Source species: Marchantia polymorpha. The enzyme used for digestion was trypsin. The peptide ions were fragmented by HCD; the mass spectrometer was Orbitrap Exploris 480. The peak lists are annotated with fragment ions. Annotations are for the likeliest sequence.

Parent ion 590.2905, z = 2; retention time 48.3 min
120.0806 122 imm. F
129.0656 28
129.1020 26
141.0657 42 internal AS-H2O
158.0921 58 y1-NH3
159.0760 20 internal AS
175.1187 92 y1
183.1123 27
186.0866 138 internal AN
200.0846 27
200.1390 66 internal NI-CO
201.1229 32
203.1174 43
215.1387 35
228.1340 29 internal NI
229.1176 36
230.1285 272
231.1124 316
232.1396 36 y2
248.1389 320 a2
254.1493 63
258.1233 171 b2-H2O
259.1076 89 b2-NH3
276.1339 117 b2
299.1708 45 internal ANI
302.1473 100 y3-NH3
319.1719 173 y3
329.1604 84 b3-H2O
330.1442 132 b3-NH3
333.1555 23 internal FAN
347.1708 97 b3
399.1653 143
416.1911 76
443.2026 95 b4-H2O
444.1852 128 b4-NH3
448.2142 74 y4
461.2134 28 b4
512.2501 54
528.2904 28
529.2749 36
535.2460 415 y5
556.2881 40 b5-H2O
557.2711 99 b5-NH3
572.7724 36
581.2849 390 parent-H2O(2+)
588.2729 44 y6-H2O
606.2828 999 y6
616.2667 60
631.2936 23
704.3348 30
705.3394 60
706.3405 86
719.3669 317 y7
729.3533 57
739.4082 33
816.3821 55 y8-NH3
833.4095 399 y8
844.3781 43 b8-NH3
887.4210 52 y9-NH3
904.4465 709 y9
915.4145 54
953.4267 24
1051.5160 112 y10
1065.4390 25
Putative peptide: QFANIASESGR - firm, 99%
Modified residues: none
Calculated monoisotopic mass: 1178.5680 Da
Precursor mass error: -1.3 ppm
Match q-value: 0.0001
Neutral mass: 1178.566 Da